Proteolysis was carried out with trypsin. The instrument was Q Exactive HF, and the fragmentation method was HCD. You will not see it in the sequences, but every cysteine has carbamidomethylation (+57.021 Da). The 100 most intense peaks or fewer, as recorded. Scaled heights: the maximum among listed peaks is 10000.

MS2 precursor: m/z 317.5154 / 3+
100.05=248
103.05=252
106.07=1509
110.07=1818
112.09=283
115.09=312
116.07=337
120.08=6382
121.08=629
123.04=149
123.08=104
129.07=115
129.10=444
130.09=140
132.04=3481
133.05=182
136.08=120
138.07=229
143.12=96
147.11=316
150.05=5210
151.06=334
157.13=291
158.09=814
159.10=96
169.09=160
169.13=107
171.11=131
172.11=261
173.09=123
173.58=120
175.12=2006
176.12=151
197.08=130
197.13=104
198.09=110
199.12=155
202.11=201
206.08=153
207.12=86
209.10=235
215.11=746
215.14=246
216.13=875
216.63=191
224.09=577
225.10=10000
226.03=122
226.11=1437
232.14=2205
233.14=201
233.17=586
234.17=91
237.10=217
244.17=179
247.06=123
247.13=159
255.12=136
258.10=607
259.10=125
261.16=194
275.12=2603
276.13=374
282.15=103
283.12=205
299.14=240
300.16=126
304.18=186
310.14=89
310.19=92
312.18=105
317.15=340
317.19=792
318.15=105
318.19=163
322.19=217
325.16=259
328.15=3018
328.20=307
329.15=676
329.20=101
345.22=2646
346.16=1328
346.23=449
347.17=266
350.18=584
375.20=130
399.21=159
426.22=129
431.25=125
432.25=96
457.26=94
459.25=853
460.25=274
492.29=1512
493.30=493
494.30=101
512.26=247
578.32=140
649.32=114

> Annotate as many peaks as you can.
175.12 is y1, 232.14 is y2, 345.22 is y3, 492.29 is y4, 275.12 is b2, 138.07 is b2^2, 346.16 is b3, 173.58 is b3^2, 459.25 is b4, 158.09 is y1-NH3, 215.11 is y2-NH3, 328.20 is y3-NH3, 328.15 is b3-H2O, 247.13 is a2, 431.25 is a4, 143.12 is int(LG-CO), 171.11 is int(LG), 209.10 is int(HA), 233.17 is int(LF-CO), 261.16 is int(LF), 322.19 is int(HAL), 110.07 is imm H, 112.09 is imm R-NH3, 120.08 is imm F, 121.08 is imm F 13C, 159.10 is y1-NH3 13C, 176.12 is y1 13C, 233.14 is y2 13C, 234.17 is int(LF-CO) 13C, 276.13 is b2 13C, 329.15 is b3-H2O 13C, 329.20 is y3-NH3 13C, 346.23 is y3 13C, 347.17 is b3 13C, 460.25 is b4 13C, 493.30 is y4 13C, 494.30 is y4 13C2

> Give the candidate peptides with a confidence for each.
{"HHALFLGR": 0.99}

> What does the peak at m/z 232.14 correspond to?
m/z 232.14 = y2; the last 2 residues (GR), charge 1+.

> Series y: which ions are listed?
y1, y2, y3 and y4.

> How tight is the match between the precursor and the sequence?
With a calculated m/z of 317.5155, the error comes to -0.3 ppm.